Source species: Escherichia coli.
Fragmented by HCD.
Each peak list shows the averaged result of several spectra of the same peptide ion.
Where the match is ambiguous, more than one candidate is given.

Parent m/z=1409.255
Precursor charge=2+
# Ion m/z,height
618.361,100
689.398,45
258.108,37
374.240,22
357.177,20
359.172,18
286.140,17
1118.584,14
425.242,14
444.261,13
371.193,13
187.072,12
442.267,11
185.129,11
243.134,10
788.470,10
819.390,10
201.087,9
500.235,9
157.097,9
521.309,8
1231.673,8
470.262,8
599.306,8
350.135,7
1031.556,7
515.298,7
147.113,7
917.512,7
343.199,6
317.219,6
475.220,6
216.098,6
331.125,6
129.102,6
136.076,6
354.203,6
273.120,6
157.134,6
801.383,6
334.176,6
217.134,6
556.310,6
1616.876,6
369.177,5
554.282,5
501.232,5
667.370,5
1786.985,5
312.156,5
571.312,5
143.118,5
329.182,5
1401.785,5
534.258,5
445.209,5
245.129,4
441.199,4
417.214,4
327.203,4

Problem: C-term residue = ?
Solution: K (lysine).

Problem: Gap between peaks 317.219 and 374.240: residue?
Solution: A residue mass of 57.021, that of glycine (G), matches the observed gap of 57.021.

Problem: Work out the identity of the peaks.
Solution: [(147.113, "y1 +K"), (317.219, "y3 +GI"), (374.240, "y4 +G"), (521.309, "y5 +F"), (618.361, "y6 +P"), (689.398, "y7 +A"), (788.470, "y8 +V"), (917.512, "y9 +E"), (1118.584, "y11 +SN"), (1231.673, "y12 +I"), (1401.785, "y14 +GI"), (1616.876, "y16 +NT"), (157.097, "b2 +VG"), (286.140, "b3 +E"), (357.177, "b4 +A"), (470.262, "b5 +L"), (599.306, "b6 +E"), (819.390, "b8 +YG"), (801.383, "b8-H2O"), (129.102, "a2"), (329.182, "a4"), (442.267, "a5"), (571.312, "a6"), (157.134, "AL-CO internal"), (185.129, "AL internal"), (187.072, "GE internal"), (201.087, "EA internal"), (216.098, "NT internal"), (217.134, "PF-CO internal"), (243.134, "LE internal"), (245.129, "PF internal"), (258.108, "GEA internal"), (273.120, "NTG internal"), (327.203, "GIVG internal"), (331.125, "SNE internal"), (334.176, "YGI internal"), (350.135, "EYG internal"), (359.172, "PFGG internal"), (371.193, "GEAL internal"), (136.076, "Y immonium")]

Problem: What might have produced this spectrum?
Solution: VGEALEYGIVGINTGIISNEVAPFGGIK
Confidence in the match: very strong, 99%
Other candidates: none in contention

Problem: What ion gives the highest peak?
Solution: The ion observed at m/z 618.361 is y6. It represents the last 6 residues (PFGGIK), charge 1+.